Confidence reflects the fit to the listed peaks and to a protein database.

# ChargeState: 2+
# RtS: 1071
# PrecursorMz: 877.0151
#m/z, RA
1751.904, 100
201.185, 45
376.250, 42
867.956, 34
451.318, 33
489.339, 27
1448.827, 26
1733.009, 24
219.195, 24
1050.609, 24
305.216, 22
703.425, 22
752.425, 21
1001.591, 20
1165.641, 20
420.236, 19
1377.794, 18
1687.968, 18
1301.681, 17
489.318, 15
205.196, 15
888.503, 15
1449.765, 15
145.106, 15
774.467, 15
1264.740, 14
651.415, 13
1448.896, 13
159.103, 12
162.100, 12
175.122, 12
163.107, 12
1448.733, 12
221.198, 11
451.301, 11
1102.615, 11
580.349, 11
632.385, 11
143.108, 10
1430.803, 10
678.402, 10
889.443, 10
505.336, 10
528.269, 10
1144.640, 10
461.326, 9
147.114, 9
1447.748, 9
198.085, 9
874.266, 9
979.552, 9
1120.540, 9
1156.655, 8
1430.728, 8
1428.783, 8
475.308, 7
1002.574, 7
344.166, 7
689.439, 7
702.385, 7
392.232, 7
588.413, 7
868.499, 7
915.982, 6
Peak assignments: y1+ at 451.318, y7+ at 1050.609, y8+ at 1165.641, y10+ at 1377.794, b1+ at 376.250, b2+ at 489.339, b3+ at 588.413, b4+ at 703.425, b5+ at 774.467, b6+ at 888.503, b7+ at 1001.591, b9-NH3+ at 1156.655, precursor-NH3++ at 868.499
Peptide candidates:
- (itraq8)-ALVDANLTAEK(itraq8) (near certain, 99%)
Elemental formula: C63[13C]14H133N19[15N]2O24
Monoisotopic mass: 1752.0243 Da
Precursor error: -4.9 ppm
Intensity explained: 25%
Bond coverage: 8 of 10
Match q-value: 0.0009
Neutral mass: 1752.016 Da

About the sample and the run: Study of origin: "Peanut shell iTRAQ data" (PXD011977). The sample was taken from Arachis hypogaea. Proteolysis: trypsin. Mass spectrometer: TripleTOF 5600.